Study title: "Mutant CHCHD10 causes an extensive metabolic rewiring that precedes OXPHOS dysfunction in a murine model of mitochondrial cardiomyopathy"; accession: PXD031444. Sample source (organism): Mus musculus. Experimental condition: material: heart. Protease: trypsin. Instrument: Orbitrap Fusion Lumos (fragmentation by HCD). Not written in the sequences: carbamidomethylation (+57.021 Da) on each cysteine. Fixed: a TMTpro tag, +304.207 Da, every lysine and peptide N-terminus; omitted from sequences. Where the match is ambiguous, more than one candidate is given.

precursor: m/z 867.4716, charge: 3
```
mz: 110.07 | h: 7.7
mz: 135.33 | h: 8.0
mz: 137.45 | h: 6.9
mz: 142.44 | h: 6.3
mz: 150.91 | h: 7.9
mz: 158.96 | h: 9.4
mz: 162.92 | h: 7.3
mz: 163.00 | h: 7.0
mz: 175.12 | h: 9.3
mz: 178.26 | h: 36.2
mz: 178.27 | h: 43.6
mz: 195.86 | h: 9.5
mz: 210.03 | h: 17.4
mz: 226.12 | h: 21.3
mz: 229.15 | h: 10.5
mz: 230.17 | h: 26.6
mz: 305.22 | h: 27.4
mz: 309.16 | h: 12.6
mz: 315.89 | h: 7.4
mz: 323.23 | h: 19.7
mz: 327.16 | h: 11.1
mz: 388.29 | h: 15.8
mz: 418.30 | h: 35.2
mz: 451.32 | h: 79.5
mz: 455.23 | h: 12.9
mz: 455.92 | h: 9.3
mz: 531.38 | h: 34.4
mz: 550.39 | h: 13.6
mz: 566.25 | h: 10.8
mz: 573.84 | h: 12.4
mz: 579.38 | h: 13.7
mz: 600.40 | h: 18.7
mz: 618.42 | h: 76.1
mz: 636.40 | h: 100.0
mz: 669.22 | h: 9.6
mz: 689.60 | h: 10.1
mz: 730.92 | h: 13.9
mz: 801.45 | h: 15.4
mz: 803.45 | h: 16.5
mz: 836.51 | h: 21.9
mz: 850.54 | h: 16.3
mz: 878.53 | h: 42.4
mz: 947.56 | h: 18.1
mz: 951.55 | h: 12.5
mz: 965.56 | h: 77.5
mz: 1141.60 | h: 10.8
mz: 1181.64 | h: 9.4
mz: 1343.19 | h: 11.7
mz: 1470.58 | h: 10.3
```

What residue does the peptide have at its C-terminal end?
It is lysine (K).

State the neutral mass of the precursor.
2599.393 Da, from (m/z − 1.00728) × 3.

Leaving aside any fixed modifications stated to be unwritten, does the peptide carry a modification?
No, nothing to report.

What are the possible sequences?
  LLSPYSPQTQETDSIGQK [0.99]

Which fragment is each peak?
  636.40 y3
  451.32 y1
  965.56 b6
  618.42 b3
  878.53 b5
  418.30 b1
  531.38 b2
  305.22 tag ion
  836.51 y5
  226.12 int PQ
  600.40 b3-H2O
  947.56 b6-H2O
  850.54 a5
  579.38 y2
  455.23 int PQTQ
  309.16 int PQT-H2O
  951.55 y6
  327.16 int PQT
  1181.64 y8

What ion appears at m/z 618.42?
What appears at m/z 618.42 is b3, namely the first 3 residues (LLS), charge 1+.

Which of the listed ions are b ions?
b1, b2, b3, b5 and b6.

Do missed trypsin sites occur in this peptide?
No.